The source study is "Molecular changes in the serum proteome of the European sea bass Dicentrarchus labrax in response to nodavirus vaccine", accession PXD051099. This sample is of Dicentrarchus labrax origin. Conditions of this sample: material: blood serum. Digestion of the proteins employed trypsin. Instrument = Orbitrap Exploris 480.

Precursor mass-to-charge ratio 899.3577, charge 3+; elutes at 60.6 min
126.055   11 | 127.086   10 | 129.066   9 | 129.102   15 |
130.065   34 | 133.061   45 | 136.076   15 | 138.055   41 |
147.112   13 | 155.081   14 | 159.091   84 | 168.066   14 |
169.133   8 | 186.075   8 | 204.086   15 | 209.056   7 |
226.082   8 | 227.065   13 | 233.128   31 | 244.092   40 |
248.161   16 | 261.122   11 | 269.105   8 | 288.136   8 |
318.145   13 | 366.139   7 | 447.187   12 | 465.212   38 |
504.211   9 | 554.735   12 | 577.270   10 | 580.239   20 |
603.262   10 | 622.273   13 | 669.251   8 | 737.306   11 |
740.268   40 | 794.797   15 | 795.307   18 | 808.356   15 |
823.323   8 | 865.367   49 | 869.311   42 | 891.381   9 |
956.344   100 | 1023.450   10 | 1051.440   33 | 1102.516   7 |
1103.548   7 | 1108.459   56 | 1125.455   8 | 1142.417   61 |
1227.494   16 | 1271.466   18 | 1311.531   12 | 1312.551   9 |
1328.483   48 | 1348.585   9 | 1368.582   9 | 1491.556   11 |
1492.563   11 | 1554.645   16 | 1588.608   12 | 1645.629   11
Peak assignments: {"147.112": "y1", "248.161": "y2", "465.212": "y4", "580.239": "y5", "740.268": "y6", "869.311": "y7", "956.344": "y8", "1142.417": "y9", "1271.466": "y10", "1328.483": "y11", "1491.556": "y12", "1588.608": "y13", "794.797": "y13²⁺", "1645.629": "y14", "823.323": "y14²⁺", "244.092": "b2", "577.270": "b5", "737.306": "b6", "865.367": "b7", "1051.440": "b8", "1108.459": "b9", "554.735": "b9²⁺", "603.262": "b10²⁺", "1368.582": "b11", "1554.645": "b13", "129.102": "y1-H2O", "226.082": "b2-H2O", "227.065": "b2-NH3", "1023.450": "a8", "127.086": "internal-GP-CO", "155.081": "internal-GP", "233.128": "internal-PY-CO", "261.122": "internal-PY", "318.145": "internal-GPY", "447.187": "internal-PYGE", "622.273": "internal-PVHC(+57.02)Q", "808.356": "internal-PVHC(+57.02)QW", "136.076": "immonium Y", "159.091": "immonium W", "1492.563": "y12 13C"}
Assignment: DQPVHC(+57.02)QWGPYGEWSEC(+57.02)DGC(+57.02)TK
Certainty: 99%
Molecular formula: C114H158N32O39S3 | Precursor mass error: -0.5 ppm | Bond coverage: 17 of 21 | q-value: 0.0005 | Taxon: Dicentrarchus labrax | Precursor neutral mass: 2695.051 Da | Order taken from the database: D1-Q2, P3-H5, G19-C20